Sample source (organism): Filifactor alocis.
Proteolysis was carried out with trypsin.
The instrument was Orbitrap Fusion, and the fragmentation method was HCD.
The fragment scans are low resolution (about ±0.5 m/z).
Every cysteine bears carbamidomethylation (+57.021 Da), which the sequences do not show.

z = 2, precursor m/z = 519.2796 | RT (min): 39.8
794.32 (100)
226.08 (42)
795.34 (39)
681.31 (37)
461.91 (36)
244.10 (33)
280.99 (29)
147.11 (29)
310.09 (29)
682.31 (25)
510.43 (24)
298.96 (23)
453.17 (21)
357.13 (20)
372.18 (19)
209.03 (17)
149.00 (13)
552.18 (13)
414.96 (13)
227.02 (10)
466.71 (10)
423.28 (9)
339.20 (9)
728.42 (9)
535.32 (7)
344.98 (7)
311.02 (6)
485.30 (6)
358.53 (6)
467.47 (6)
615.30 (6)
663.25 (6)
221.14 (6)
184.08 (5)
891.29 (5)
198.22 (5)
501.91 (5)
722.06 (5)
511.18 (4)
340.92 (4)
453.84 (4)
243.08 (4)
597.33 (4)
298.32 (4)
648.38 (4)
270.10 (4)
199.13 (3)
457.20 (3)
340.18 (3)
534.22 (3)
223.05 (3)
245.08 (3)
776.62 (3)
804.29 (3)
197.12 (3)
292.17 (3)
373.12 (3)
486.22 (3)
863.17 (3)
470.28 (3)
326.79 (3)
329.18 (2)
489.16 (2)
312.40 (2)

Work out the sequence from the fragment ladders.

The precursor at m/z 519.2796, charge 2+, has a neutral mass of 1036.545 Da.

From a start of water plus a proton (19.018), the y ions read from the C-terminal end:
y1 147.11: +128.09 = K/Q
y2 310.09: +162.98 = Y
y3 423.28: +113.19 = L/I
y4 552.18: +128.90 = E
y5 681.31: +129.13 = E
y6 794.32: +113.01 = L/I
From: last y ion; to: whole peptide (MH+); difference: 243.23 = a gap that fits D + K/Q, or E + N, or G + W, or R + S (order open)

Reading the b ions from the N-terminus, with a proton (1.007) as the start:
b2 244.10: +243.09 = a gap that fits D + K/Q, or E + N, or G + W, or R + S (order open)
b3 357.13: +113.03 = L/I
b5 615.30: +258.17 = tentatively E + E
b6 728.42: +113.12 = L/I
b7 891.29: +162.87 = Y
From the final b ion to the whole peptide (MH+ minus water): 128.25 = K/Q

These singly charged ions give only part of the sequence: (243.09 Da)LEELY(K/Q). Mass does not tell L from I, so L stands for either.

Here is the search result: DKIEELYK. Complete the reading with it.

- DK: calculated 243.122, observed 243.09
Total: 1036.544 Da calculated, 1036.545 Da from the precursor.

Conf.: high
Ion assignments:
ion	m/z
y1+	147.11
b2-H2O+	226.08
b2+	244.10
y2-H2O+	292.17
y2+	310.09
a3+	329.18
b3-H2O+	339.20
b3+	357.13
y3+	423.28
y7++	461.91
prec-H2O++	510.43
y4-H2O+	534.22
y4-NH3+	535.32
y4+	552.18
b5-H2O+	597.33
b5+	615.30
y5-H2O+	663.25
y5+	681.31
b6+	728.42
y6+	794.32
y6+ iso1	795.34
b7+	891.29